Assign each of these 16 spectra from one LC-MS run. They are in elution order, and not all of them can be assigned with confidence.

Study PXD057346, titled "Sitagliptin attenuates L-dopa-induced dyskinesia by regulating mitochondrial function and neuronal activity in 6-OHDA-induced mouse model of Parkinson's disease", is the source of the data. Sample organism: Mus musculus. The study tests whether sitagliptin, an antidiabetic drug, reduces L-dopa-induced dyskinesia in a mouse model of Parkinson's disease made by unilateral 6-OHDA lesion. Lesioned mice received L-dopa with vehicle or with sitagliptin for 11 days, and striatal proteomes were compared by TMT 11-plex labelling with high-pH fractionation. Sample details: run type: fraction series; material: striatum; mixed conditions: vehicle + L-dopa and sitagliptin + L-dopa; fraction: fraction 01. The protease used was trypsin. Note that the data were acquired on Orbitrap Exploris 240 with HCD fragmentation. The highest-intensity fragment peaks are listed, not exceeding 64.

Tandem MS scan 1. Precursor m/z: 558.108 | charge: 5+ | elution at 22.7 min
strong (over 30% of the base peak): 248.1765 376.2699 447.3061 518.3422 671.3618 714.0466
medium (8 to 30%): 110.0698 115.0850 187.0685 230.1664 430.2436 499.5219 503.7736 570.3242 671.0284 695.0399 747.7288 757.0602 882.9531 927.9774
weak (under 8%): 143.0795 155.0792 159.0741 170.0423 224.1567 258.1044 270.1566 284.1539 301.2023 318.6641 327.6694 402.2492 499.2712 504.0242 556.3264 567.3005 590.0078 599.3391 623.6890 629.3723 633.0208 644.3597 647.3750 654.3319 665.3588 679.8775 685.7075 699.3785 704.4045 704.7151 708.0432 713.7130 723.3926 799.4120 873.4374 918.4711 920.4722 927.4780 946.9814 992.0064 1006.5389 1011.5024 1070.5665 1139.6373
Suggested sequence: [+229.1629]-EASHK[+229.1629]QIM[+15.9949]ENAEINNIIK[+229.1629] at M+1 - uncertain
Identified fragments: 376.2699 [y1], 230.1664 [cleaved tag], 430.2436 [b2], 110.0698 [immonium H], 570.3242 [b6²⁺], 327.6694 [b4²⁺], 654.3319 [b4], 402.2492 [a2], 1139.6373 [b6], 318.6641 [b4-H2O²⁺]

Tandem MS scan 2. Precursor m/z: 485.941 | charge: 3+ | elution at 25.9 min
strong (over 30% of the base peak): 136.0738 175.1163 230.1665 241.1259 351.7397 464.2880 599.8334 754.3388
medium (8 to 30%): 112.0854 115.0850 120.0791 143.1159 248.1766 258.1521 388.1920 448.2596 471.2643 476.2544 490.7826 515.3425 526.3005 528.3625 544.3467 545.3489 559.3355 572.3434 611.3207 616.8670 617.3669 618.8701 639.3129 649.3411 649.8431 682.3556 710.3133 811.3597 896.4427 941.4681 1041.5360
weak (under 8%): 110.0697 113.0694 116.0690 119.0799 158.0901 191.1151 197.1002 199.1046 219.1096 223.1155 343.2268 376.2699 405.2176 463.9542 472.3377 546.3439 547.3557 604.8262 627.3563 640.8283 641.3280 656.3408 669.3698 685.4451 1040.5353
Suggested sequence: TRFAYDGLK[+229.1629]R - secure
Identified fragments: 351.7397 [y4²⁺], 754.3388 [b6], 599.8334 [y8²⁺], 175.1163 [y1], 230.1665 [cleaved tag], 241.1259 [b2-NH3], 136.0738 [immonium Y], 515.3425 [y2-NH3], 476.2544 [b4], 811.3597 [b7], 526.3005 [y7²⁺], 120.0791 [immonium F], 258.1521 [b2], 112.0854 [immonium R-NH3], 388.1920 [b3-NH3], 611.3207 [a5], 490.7826 [y6²⁺], 639.3129 [b5], 528.3625 [internal GLK[+229.1629]], 448.2596 [a4], 158.0901 [y1-NH3], 685.4451 [y4-NH3], 669.3698 [y9-NH3²⁺], 219.1096 [internal FA], 191.1151 [internal FA-CO], 405.2176 [b3], 343.2268 [y4-NH3²⁺]

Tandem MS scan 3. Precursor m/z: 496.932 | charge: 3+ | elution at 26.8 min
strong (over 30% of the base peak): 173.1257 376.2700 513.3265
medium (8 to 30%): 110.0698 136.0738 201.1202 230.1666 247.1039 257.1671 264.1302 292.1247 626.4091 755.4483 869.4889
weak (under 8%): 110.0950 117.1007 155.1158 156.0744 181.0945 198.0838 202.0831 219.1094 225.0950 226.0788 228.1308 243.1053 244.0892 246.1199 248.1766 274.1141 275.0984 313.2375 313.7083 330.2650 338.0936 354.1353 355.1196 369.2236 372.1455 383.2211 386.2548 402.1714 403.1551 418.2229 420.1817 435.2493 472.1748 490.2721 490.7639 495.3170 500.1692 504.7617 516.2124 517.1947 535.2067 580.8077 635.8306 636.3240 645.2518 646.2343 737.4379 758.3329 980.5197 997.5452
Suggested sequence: TVQYQNELHK[+229.1629] - secure
Identified fragments: 173.1257 [a2], 513.3265 [y2], 376.2700 [y1], 110.0698 [immonium H], 230.1666 [cleaved tag], 626.4091 [y3], 136.0738 [immonium Y], 257.1671 [y2²⁺], 869.4889 [y5], 201.1202 [b2], 292.1247 [internal QY], 264.1302 [internal QY-CO], 755.4483 [y4], 490.7639 [y6-NH3²⁺], 244.0892 [internal NE], 226.0788 [internal NE-H2O], 490.2721 [y6-H2O²⁺], 636.3240 [y8-NH3²⁺], 313.7083 [y3²⁺], 369.2236 [y4-H2O²⁺], 737.4379 [y4-H2O], 435.2493 [y5²⁺], 372.1455 [internal QNE], 635.8306 [y8-H2O²⁺], 243.1053 [internal QN], 997.5452 [y6], 980.5197 [y6-NH3], 228.1308 [internal VQ], 420.1817 [internal QYQ], 354.1353 [internal QNE-H2O], 580.8077 [y7²⁺], 495.3170 [y2-H2O], 535.2067 [internal YQNE]

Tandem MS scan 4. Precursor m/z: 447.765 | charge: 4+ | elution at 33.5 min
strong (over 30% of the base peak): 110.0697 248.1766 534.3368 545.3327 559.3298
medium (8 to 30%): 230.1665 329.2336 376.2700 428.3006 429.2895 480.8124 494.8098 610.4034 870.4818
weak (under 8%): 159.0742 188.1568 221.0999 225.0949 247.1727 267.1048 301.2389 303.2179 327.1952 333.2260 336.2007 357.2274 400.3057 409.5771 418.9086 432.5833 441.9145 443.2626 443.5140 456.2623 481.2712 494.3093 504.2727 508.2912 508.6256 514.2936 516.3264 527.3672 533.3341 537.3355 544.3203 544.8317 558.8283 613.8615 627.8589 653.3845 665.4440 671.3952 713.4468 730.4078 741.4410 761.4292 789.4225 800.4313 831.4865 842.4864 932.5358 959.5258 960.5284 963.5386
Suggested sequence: no peptide assigned

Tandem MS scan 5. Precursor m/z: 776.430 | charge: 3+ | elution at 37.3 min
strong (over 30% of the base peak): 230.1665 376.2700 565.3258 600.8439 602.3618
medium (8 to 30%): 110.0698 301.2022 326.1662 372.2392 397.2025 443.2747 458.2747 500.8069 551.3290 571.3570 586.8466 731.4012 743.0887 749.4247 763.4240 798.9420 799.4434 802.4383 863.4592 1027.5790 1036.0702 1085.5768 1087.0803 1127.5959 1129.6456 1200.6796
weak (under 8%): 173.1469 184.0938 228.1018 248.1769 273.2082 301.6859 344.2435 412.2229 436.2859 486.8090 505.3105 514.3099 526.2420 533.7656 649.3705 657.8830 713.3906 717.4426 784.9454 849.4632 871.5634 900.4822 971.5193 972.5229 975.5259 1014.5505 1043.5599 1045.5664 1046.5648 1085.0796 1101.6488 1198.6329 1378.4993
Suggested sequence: [+229.1629]-AAAAK[+229.1629]EEAPK[+100.0160]AEPEK[+229.1629] - probable
Identified fragments: 602.3618 [y3], 565.3258 [b7²⁺], 230.1665 [cleaved tag], 600.8439 [b8²⁺], 376.2700 [y1], 1127.5959 [y7], 802.4383 [y5], 1129.6456 [b7], 731.4012 [y4], 301.2022 [b1], 443.2747 [b3], 763.4240 [b10²⁺], 1200.6796 [b8], 863.4592 [b12²⁺], 372.2392 [b2], 799.4434 [b11²⁺ isotope], 500.8069 [b6²⁺], 397.2025 [internal APK[+100.0160]], 326.1662 [internal PK[+100.0160]], 798.9420 [b11²⁺], 514.3099 [b4], 273.2082 [a1], 526.2420 [internal EAPK[+100.0160]], 649.3705 [b9²⁺], 713.3906 [y4-H2O], 344.2435 [a2], 505.3105 [y2], 1198.6329 [y8], 301.6859 [y3²⁺], 1101.6488 [a7], 436.2859 [b5²⁺], 871.5634 [b5]

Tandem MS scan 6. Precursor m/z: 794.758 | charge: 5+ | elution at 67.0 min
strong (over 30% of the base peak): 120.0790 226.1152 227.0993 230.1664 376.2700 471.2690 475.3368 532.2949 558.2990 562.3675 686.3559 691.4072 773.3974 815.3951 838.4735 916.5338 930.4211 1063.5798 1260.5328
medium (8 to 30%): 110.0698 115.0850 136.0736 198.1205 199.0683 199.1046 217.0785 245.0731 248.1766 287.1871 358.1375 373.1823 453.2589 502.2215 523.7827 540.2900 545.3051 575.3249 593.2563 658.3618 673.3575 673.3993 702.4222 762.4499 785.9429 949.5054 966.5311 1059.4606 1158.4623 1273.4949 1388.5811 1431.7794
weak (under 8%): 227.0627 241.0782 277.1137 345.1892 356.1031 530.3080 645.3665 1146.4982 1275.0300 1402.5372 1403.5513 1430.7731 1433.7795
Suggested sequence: [+229.1629]-GPSSQEDESGGLEDSPDRGAC[+57.0215]STPEMPQFESVK[+229.1629] at M+1 - secure
Identified fragments: 562.3675 [y3], 376.2700 [y1], 691.4072 [y4], 838.4735 [y5], 226.1152 [internal PQ], 686.3559 [b5], 930.4211 [b7], 1063.5798 [y7], 227.0993 [internal PE], 475.3368 [y2], 230.1664 [cleaved tag], 815.3951 [b6], 120.0790 [immonium F], 558.2990 [b4], 532.2949 [y7²⁺], 471.2690 [b3], 1260.5328 [b11], 245.0731 [internal ED], 1059.4606 [b8], 199.1046 [internal TP], 358.1375 [internal PEM], 540.2900 [b4-H2O], 658.3618 [a5], 949.5054 [y6-NH3], 198.1205 [internal PQ-CO], 523.7827 [y7-NH3²⁺], 373.1823 [internal PQF], 287.1871 [b1], 966.5311 [y6], 502.2215 [internal PQFE], 199.0683 [internal ES-H2O], 217.0785 [internal ES], 453.2589 [b3-H2O], 673.3993 [y4-H2O], 277.1137 [internal FE], 1146.4982 [b9], 530.3080 [a4], 1275.0300 [b23²⁺], 227.0627 [internal ED-H2O]

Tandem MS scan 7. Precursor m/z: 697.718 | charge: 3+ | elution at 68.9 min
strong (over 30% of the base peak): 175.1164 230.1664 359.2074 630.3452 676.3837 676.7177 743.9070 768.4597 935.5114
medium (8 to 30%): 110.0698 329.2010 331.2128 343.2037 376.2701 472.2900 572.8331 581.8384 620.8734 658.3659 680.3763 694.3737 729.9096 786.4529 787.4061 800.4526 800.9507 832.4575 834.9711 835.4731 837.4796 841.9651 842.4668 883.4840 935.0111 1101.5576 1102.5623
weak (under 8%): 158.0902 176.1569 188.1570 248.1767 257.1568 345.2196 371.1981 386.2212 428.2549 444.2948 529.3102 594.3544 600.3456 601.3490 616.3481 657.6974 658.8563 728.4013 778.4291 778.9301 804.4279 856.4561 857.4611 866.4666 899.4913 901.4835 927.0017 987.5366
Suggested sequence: [+229.1629]-ELWEK[+229.1629]N[+0.9840]GAVIM[+15.9949]AVR - secure
Identified fragments: 768.4597 [y8-CH4SO], 676.7177 [parent-CH4SO³⁺ isotope], 630.3452 [b6²⁺], 676.3837 [parent-CH4SO³⁺], 230.1664 [cleaved tag], 175.1164 [y1], 359.2074 [b1], 743.9070 [b9²⁺], 694.3737 [b8²⁺], 472.2900 [b2], 883.4840 [y9-CH4SO], 658.3659 [b3], 787.4061 [b4], 331.2128 [a1], 800.9507 [b10²⁺ isotope], 572.8331 [b5²⁺], 800.4526 [b10²⁺], 832.4575 [y8], 158.0902 [y1-NH3], 345.2196 [y3], 444.2948 [a2], 257.1568 [y2-NH3], 428.2549 [y4-CH4SO], 658.8563 [b7²⁺]

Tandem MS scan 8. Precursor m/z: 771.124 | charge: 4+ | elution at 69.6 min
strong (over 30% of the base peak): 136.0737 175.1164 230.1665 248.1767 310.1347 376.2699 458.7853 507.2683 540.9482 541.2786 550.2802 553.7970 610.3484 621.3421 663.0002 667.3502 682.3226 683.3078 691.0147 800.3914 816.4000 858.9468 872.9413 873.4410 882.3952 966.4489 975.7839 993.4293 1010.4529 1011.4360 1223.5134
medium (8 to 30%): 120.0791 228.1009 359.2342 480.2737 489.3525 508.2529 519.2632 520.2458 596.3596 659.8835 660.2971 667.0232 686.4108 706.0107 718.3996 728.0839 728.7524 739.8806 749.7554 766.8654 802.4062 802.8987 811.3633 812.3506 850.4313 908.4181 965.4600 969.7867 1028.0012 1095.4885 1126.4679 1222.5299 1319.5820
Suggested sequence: [+229.1629]-N[+0.9840]YITEDELRRELPPDQAEYC[+57.0215]IAR - probable
Identified fragments: 230.1665 [cleaved tag], 175.1164 [y1], 136.0737 [immonium Y], 816.4000 [b11-H2O²⁺], 873.4410 [b12-NH3²⁺], 1010.4529 [y8], 966.4489 [b6], 872.9413 [b12-H2O²⁺], 882.3952 [y7], 663.0002 [y16³⁺], 682.3226 [y5], 310.1347 [internal PPD], 993.4293 [y8-NH3], 811.3633 [y6], 766.8654 [parent-NH3⁴⁺], 706.0107 [y17³⁺], 1028.0012 [b15-NH3²⁺], 1095.4885 [b7], 908.4181 [b20³⁺], 1222.5299 [y10], 660.2971 [y11²⁺], 1319.5820 [y11], 519.2632 [y4], 508.2529 [b2], 359.2342 [y3], 969.7867 [b22³⁺]

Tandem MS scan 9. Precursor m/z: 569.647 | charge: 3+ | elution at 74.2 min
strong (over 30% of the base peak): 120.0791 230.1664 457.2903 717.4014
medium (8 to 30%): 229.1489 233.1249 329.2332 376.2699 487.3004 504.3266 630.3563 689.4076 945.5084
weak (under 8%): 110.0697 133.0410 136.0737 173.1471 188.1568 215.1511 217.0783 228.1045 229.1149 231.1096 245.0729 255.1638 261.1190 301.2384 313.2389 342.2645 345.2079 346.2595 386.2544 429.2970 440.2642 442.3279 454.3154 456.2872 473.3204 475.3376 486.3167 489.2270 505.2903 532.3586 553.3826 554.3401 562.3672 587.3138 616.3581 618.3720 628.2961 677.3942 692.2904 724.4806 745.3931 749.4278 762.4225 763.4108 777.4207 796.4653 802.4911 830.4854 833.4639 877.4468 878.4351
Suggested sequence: [+229.1629]-VQPYLDE[-18.0106]FQK[+229.1629] - favoured
Identified fragments: 457.2903 [b2], 230.1664 [cleaved tag], 120.0791 [immonium F], 717.4014 [b4], 376.2699 [y1], 487.3004 [y2-NH3], 689.4076 [a4], 329.2332 [b1], 233.1249 [internal PY-CO], 504.3266 [y2], 945.5084 [b6], 301.2384 [a1], 762.4225 [y4], 554.3401 [b3], 429.2970 [a2], 830.4854 [b5], 136.0737 [immonium Y], 486.3167 [y2-H2O], 877.4468 [y5], 802.4911 [a5], 229.1149 [internal LD], 489.2270 [internal PYLD], 440.2642 [b2-NH3], 261.1190 [internal PY], 745.3931 [y4-NH3]

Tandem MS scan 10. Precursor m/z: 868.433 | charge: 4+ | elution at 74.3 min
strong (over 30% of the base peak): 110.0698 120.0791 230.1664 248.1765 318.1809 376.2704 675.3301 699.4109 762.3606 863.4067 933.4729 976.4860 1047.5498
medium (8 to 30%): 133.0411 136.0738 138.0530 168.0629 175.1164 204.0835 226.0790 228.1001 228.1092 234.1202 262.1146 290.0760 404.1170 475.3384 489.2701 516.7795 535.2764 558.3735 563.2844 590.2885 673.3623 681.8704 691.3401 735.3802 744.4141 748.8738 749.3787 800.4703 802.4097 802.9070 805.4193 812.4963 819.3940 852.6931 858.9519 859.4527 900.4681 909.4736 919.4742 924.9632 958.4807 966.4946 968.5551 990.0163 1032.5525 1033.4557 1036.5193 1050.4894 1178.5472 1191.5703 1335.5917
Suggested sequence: NFGEEK[+229.1629]IPQSHIQQIC[+57.0215]ENILTSGENLSR - probable
Identified fragments: 863.4067 [y8], 230.1664 [cleaved tag], 976.4860 [y9], 762.3606 [y7], 120.0791 [immonium F], 1047.5498 [b7], 933.4729 [b14²⁺], 110.0698 [immonium H], 675.3301 [y6], 175.1164 [y1], 133.0411 [immonium C(cam)], 234.1202 [a2], 990.0163 [b15²⁺], 805.4193 [b12²⁺], 749.3787 [b11²⁺ isotope], 489.2701 [y4], 1191.5703 [b18²⁺], 748.8738 [b11²⁺], 563.2844 [internal PQSHI], 958.4807 [y9-H2O], 924.9632 [b14-NH3²⁺], 404.1170 [internal C[+57.0215]EN], 262.1146 [b2], 691.3401 [internal PQSHIQ], 673.3623 [internal GEEK[+229.1629]]

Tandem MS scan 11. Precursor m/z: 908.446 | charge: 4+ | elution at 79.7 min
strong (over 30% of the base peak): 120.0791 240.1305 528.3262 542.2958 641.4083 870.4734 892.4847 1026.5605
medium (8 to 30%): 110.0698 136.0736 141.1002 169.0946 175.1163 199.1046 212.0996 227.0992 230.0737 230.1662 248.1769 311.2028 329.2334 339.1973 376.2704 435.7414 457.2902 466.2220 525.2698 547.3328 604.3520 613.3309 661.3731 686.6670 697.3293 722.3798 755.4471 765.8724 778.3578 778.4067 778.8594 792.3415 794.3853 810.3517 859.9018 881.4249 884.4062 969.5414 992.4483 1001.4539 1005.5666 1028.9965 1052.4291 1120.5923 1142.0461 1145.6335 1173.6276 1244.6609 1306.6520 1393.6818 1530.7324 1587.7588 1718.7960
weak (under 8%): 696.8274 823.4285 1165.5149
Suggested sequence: [+229.1629]-QNREQESGFSYPN[+0.9840]FSIPAANGLSSGVGGGGGK[+229.1629] at M+2 - favoured / [+229.1629]-QNREQESGFSYPNFSIPAAN[+0.9840]GLSSGVGGGGGK[+229.1629] at M+2 - outside chance / [+229.1629]-QN[+0.9840]REQESGFSYPNFSIPAANGLSSGVGGGGGK[+229.1629] at M+2 - outside chance
Identified fragments under the best match: 120.0791 [immonium F], 661.3731 [y6], 230.1662 [cleaved tag], 992.4483 [b15-H2O²⁺], 697.3293 [b10²⁺ isotope], 778.8594 [b11²⁺ isotope], 604.3520 [y5], 884.4062 [b13²⁺], 136.0736 [immonium Y], 376.2704 [y1], 1001.4539 [b15²⁺], 778.3578 [b11²⁺], 1142.0461 [b18²⁺], 547.3328 [y4], 696.8274 [b10²⁺]

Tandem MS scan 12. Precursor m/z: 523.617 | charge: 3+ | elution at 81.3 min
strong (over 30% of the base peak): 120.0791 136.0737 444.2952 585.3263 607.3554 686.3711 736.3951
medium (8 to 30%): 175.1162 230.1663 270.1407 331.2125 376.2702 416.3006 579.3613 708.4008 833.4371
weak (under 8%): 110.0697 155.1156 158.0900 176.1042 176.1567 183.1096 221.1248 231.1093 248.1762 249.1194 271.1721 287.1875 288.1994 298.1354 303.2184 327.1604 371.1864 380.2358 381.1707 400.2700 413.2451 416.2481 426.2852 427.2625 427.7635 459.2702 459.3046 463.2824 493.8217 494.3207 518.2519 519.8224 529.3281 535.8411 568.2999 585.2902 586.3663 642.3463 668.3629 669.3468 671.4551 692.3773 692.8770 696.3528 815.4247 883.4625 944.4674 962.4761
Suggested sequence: [+229.1629]-TIYEFTDT[-18.0106]VIR - uncertain / [+229.1629]-TIYEFTD[-18.0106]TVIR - outside chance
Identified fragments under the best match: 120.0791 [immonium F], 444.2952 [b2], 136.0737 [immonium Y], 686.3711 [y6], 607.3554 [b3], 736.3951 [b4], 585.3263 [y5], 331.2125 [b1], 230.1663 [cleaved tag], 708.4008 [a4], 175.1162 [y1], 833.4371 [y7], 416.3006 [a2], 579.3613 [a3], 288.1994 [y2], 298.1354 [internal DT[-18.0106]V], 426.2852 [b2-H2O], 271.1721 [y2-NH3], 303.2184 [a1], 155.1156 [internal T[-18.0106]V-CO], 944.4674 [y8-H2O], 221.1248 [internal FT-CO], 815.4247 [y7-H2O], 158.0900 [y1-NH3], 183.1096 [internal T[-18.0106]V], 568.2999 [y5-NH3], 962.4761 [y8], 231.1093 [internal FT-H2O], 668.3629 [y6-H2O], 883.4625 [b5], 249.1194 [internal FT], 669.3468 [y6-NH3]

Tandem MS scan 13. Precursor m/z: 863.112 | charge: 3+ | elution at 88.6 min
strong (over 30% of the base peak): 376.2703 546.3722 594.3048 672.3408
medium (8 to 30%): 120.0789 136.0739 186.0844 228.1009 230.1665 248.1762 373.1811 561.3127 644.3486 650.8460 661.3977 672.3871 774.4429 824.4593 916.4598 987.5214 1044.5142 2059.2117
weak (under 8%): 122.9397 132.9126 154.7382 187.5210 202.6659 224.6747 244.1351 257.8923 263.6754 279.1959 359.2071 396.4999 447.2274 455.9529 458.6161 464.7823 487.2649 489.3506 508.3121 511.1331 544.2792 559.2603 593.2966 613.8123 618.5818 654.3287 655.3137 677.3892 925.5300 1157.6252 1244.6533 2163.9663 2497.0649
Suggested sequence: [+229.1629]-EQGQPFQGQLSGLYYN[+0.9840]GLK[+229.1629] at M+1 - probable
Identified fragments: 672.3408 [b4], 376.2703 [y1], 546.3722 [y3], 230.1665 [cleaved tag], 824.4593 [y5], 661.3977 [y4], 916.4598 [b6], 644.3486 [a4], 987.5214 [y6], 373.1811 [internal QPF], 1044.5142 [b7], 120.0789 [immonium F], 136.0739 [immonium Y], 186.0844 [internal QG], 359.2071 [b1], 1244.6533 [y9], 1157.6252 [y8], 489.3506 [y2], 544.2792 [b3], 655.3137 [b4-NH3], 487.2649 [b2], 654.3287 [b4-H2O]

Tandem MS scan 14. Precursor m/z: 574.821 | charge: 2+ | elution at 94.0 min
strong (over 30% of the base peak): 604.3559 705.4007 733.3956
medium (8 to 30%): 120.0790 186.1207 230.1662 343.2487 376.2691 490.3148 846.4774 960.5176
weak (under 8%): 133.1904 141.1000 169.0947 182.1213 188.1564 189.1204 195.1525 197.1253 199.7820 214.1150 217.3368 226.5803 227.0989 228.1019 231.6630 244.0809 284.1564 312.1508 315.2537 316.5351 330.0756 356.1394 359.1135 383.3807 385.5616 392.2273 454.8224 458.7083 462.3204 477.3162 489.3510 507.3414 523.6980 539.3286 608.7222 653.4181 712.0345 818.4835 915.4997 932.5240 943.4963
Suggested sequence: [+229.1629]-LFNQ[+0.9840]INVA - secure
Identified fragments: 733.3956 [b4], 604.3559 [b3], 705.4007 [a4], 490.3148 [b2], 343.2487 [b1], 846.4774 [b5], 120.0790 [immonium F], 960.5176 [b6], 186.1207 [internal NV-CO], 230.1662 [cleaved tag], 818.4835 [a5], 932.5240 [a6], 315.2537 [a1], 214.1150 [internal NV], 189.1204 [y2], 462.3204 [a2], 943.4963 [b6-NH3]

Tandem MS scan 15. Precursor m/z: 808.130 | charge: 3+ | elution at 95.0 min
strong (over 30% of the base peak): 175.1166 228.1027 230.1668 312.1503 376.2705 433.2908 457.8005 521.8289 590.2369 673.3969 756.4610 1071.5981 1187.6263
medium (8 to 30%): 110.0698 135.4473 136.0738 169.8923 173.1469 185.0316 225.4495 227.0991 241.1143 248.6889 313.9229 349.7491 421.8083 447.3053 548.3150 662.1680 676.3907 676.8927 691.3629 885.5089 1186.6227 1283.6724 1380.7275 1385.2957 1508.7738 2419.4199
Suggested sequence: [+229.1629]-VLK[+229.1629]DQPPN[+0.9840]SVEGLLNALR - probable
Identified fragments: 457.8005 [b4²⁺], 1071.5981 [y10], 230.1668 [cleaved tag], 175.1166 [y1], 521.8289 [b5²⁺], 756.4610 [y7], 1187.6263 [y11 isotope], 676.8927 [b8²⁺ isotope], 1283.6724 [y12], 885.5089 [y8], 1186.6227 [y11], 676.3907 [b8²⁺], 1508.7738 [y14], 1380.7275 [y13]

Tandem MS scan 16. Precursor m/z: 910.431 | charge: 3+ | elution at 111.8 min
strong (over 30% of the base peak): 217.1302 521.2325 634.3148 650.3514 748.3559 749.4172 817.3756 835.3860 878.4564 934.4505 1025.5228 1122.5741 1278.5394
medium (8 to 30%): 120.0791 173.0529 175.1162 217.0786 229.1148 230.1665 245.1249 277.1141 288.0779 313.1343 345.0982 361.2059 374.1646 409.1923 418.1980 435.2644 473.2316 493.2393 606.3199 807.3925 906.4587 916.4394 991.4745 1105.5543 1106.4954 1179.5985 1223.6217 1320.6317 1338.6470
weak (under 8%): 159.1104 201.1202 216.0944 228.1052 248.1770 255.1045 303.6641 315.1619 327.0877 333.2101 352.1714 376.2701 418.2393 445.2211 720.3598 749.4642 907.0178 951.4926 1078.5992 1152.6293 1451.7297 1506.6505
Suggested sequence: [+229.1629]-MC[+57.0215]INSVGN[+0.9840]GDIDTPFEVSQFLR - probable
Identified fragments: 1122.5741 [y9], 835.3860 [b5], 748.3559 [b4], 521.2325 [b2], 650.3514 [y5], 634.3148 [b3], 1025.5228 [y8], 1278.5394 [b10], 749.4172 [y6], 934.4505 [b6], 817.3756 [b5-H2O], 878.4564 [y7], 217.1302 [internal PF-CO], 175.1162 [y1], 374.1646 [internal PFE], 1338.6470 [y11], 230.1665 [cleaved tag], 1106.4954 [b8], 807.3925 [a5], 120.0791 [immonium F], 245.1249 [internal PF], 906.4587 [a6], 1223.6217 [y10], 606.3199 [a3], 916.4394 [b6-H2O], 173.0529 [internal GN[+0.9840]], 345.0982 [internal GN[+0.9840]GD], 435.2644 [y3], 473.2316 [internal PFEV], 229.1148 [internal DI], 217.0786 [internal DT], 361.2059 [b1], 277.1141 [internal FE], 1320.6317 [y11-H2O], 991.4745 [b7], 1105.5543 [y9-NH3], 493.2393 [a2], 288.0779 [internal N[+0.9840]GD], 216.0944 [internal SQ], 720.3598 [a4], 201.1202 [internal DI-CO], 315.1619 [internal INS], 1451.7297 [y12], 333.2101 [a1], 418.2393 [y3-NH3], 1506.6505 [b12]